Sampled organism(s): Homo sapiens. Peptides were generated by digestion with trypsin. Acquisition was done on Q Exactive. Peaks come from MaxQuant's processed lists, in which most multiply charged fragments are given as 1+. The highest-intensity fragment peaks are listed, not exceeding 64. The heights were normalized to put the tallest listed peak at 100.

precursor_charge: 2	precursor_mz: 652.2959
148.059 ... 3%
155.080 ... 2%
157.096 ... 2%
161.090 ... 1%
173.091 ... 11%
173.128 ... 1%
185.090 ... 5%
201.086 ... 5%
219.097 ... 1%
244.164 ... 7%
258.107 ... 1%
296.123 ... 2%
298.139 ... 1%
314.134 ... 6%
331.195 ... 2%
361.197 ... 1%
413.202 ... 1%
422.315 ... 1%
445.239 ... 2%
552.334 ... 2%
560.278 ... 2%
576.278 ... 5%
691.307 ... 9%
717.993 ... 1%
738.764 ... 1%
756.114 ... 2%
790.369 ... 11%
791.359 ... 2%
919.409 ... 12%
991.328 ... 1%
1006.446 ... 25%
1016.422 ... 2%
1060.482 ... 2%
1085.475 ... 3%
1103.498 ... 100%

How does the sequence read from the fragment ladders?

In neutral form, the 2+ precursor at m/z 652.2959 has a mass of 1302.577 Da.

y-ion series, C-terminus onward, starting at 19.018 (water plus a proton):
y2 244.164: +225.146 = a gap (could be K + P, in either order)
y3 331.195: +87.031 = S
y4 445.239: +114.044 = N
y5 576.278: +131.039 = M
y6 691.307: +115.029 = D
y7 790.369: +99.062 = V
y8 919.409: +129.040 = E
y9 1006.446: +87.037 = S
y10 1103.498: +97.052 = P
Mass difference, last y ion to MH+: 200.09 = a gap (could be A + E, in either order)

Starting from a proton (1.007), the b series reads from the N-terminus:
b2 201.086: +200.079 = a gap (could be A + E, or C + P, in either order)
b3 298.139: +97.053 = P

Result: [gap 200.079]PSEVDMNS[gap 225.146], incomplete where a mass is shown.

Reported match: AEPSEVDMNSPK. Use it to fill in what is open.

Gap 200.079 -> AE (200.080)
Gap 225.146 -> PK (225.148)
Its calculated mass is 1302.576 Da, and the precursor gives 1302.577.

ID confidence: 99%
Labelled peaks: {"y10+": 1103.498, "y9+": 1006.446, "y8+": 919.409, "y7+": 790.369, "a2+": 173.091, "y6+": 691.307, "y2+": 244.164, "int(EPS)": 314.134, "int(PS)": 185.090, "b2+": 201.086, "y5+": 576.278, "int(PS-CO)": 157.096, "int(EPS-H2O)": 296.123, "y3+": 331.195, "y4+": 445.239, "int(PSEV)": 413.202, "b3+": 298.139}